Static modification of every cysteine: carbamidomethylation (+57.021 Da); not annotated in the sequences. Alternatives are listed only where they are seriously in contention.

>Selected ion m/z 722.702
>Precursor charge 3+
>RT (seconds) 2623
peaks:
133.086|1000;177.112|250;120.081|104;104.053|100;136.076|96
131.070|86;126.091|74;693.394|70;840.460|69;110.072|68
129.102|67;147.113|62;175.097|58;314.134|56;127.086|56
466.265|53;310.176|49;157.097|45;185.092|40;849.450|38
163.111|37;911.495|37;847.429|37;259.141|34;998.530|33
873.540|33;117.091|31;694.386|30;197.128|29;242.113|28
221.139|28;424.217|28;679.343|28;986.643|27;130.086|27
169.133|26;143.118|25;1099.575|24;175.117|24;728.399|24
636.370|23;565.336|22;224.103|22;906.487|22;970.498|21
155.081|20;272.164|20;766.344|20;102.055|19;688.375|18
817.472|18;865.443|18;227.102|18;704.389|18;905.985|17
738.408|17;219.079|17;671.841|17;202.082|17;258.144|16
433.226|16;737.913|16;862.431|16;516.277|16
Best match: [Carbamyl]-SKSGLYVSMATSAFGAVGVYK - 45% or SK[Carbamyl]SGLYVSMATSAFGAVGVYK - 45%
Localization is not certain.
Protein match: Membrane protein (SCO5500, Q9Z579)
Precursor neutral mass: 2165.084 Da
Marked peaks, taking the likeliest candidate: 104.053 -> Imm-M; 120.081 -> Imm-F; 129.102 -> y1-H2O; 130.086 -> y1-NH3; 136.076 -> Imm-Y; 147.113 -> y1; 242.113 -> b2-NH3; 258.144 -> int. SGL; 259.141 -> b2; 310.176 -> y2; 424.217 -> b8-H2O^2; 433.226 -> b8^2; 466.265 -> y4; 516.277 -> b5; 565.336 -> y5; 636.370 -> y6; 679.343 -> b6; 693.394 -> y7; 840.460 -> y8; 847.429 -> b8-H2O; 865.443 -> b8; 911.495 -> y9; 998.530 -> y10; 1099.575 -> y11

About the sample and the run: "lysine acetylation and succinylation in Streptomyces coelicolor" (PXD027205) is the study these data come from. The biological source of the sample is Streptomyces coelicolor. The sample: strain: M145; material: mycelium cells; medium: TSB with 50 mM glucose; time: log phase, 2 days. Enzyme: trypsin. Spectra from Q Exactive HF-X, fragmentation method HCD.